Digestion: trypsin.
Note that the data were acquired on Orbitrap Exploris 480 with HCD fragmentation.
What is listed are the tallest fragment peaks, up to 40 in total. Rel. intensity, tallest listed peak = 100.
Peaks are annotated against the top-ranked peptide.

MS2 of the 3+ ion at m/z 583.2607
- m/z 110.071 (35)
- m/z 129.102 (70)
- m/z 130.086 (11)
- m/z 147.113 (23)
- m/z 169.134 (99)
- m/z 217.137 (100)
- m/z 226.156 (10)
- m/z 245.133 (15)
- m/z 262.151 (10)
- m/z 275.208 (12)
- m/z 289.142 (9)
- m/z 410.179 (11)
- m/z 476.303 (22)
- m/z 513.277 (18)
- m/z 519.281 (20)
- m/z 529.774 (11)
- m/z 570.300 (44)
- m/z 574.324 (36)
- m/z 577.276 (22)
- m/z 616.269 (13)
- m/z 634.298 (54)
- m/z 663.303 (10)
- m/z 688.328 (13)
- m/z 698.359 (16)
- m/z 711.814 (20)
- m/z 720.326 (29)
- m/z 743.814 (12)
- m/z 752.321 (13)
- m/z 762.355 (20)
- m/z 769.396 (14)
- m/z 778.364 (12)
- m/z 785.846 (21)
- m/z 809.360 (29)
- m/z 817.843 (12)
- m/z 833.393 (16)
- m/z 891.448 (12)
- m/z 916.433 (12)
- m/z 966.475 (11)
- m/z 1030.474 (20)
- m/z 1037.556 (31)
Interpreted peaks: y(2) 262.151 | y(5) 577.276 | y(5)²⁺ 289.142 | y(6) 634.298 | y(7) 762.355 | y(8) 833.393 | y(11)²⁺ 616.269 | y(14)²⁺ 752.321 | y(15)²⁺ 817.843 | b(2) 245.133 | b(14)²⁺ 743.814 | y(5)-CH4SO 513.277 | y(6)-CH4SO 570.300 | y(7)-CH4SO 698.359 | y(8)-CH4SO 769.396 | y(9)-CH4SO 916.433 | y(10)-CH4SO 1030.474 | y(14)-CH4SO²⁺ 720.326 | y(15)-CH4SO²⁺ 785.846 | a(2) 217.137 | NGTH internal 410.179 | immonium H 110.071
Candidate sequences:
  IMNGTHNM(+15.99)AQGPAM(+15.99)SR (firm, 99%)
Modified residues: oxidation on M8 and oxidation on M14; Formula: C68H114N24O24S3; Error: +0.2 ppm; Explained intensity: 53%; Backbone bonds with an ion: 8 of 15; Precursor neutral mass: 1746.760 Da